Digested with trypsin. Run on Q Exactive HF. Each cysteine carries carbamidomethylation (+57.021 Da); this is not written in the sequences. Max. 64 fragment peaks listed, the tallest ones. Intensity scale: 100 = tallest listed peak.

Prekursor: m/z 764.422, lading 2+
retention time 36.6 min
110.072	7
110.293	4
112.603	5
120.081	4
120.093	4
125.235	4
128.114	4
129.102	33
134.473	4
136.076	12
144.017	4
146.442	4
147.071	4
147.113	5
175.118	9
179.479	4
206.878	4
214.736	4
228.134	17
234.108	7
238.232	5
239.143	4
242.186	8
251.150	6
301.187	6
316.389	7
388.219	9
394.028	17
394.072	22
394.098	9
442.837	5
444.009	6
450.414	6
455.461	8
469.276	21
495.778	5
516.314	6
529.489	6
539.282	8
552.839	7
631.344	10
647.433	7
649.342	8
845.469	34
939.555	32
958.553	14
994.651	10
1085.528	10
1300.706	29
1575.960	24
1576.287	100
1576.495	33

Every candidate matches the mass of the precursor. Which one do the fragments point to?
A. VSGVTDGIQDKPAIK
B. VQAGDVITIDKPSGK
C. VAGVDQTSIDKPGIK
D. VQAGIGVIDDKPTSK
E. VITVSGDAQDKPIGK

Best fit: B
Matched b and y ions stand at 1 for A, 8 for B, 4 for C, 4 for D and 1 for E.

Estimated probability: 0.99
Annotated peaks: y1-H2O (129.102), y1 (147.113), b2 (228.134), y4 (388.219), y5 (516.314), y6 (631.344), y8 (845.469), y9 (958.553), y13 (1300.706)